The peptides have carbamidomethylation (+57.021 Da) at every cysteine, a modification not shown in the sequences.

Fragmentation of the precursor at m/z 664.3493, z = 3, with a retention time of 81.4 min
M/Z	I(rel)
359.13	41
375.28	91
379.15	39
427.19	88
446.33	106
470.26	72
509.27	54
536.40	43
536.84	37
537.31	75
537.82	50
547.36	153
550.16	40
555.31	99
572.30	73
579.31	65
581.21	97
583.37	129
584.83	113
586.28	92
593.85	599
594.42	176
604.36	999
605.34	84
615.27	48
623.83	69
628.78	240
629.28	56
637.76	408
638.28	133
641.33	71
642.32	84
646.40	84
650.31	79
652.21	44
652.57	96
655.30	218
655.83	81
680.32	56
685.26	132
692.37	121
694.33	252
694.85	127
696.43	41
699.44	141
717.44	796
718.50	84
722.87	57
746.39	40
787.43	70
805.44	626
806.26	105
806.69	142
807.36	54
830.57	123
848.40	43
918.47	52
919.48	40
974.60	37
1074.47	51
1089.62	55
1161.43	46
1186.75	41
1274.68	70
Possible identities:
  YSKPSELPN[Deamidated]GSIIGTASLR	fairly confident
Modifications: deamidation on N9
Matched intensity: 70%
Cleavages seen: 12 of 18
Observed mass: 1990.026 Da
Fragment matches: 375.28 = y3+ +SLR, 446.33 = y4+ +A, 547.36 = y5+ +T, 604.36 = y6+ +G, 717.44 = y7+ +I, 830.57 = y8+ +I, 974.60 = y10+ +GS, 1089.62 = y11+ +N[Deamidated], 1186.75 = y12+ +P, 593.85 = y12++, 650.31 = y13++ +L, 379.15 = b3+ +YSK, 692.37 = b6+ +PSE, 805.44 = b7+ +L, 509.27 = b9++ +PN[Deamidated], 1074.47 = b10+ +G, 537.82 = b10++, 1161.43 = b11+ +S, 1274.68 = b12+ +I, 637.76 = b12++, 694.33 = b13++ +I, 722.87 = b14++ +G, 586.28 = y6-H2O+, 699.44 = y7-H2O+, 536.40 = y11-H2O++, 584.83 = y12-H2O++, 787.43 = b7-H2O+, 572.30 = b11-H2O++, 628.78 = b12-H2O++, 581.21 = b11++ or y17+++, 605.34 = y6+ iso1, 718.50 = y7+ iso1, 806.26 = b7+ iso1

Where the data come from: Species sampled: Prymnesium parvum. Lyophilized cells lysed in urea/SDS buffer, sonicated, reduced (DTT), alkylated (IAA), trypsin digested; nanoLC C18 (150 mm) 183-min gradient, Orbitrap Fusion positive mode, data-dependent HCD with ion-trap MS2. Experimental condition: strain: 12B1; material: lyophilized cell pellet; extract: tryptic peptides (urea/SDS lysate). Digestion: trypsin. Data were collected with CID fragmentation on Orbitrap Fusion. Fragment tolerance: 0.5 m/z.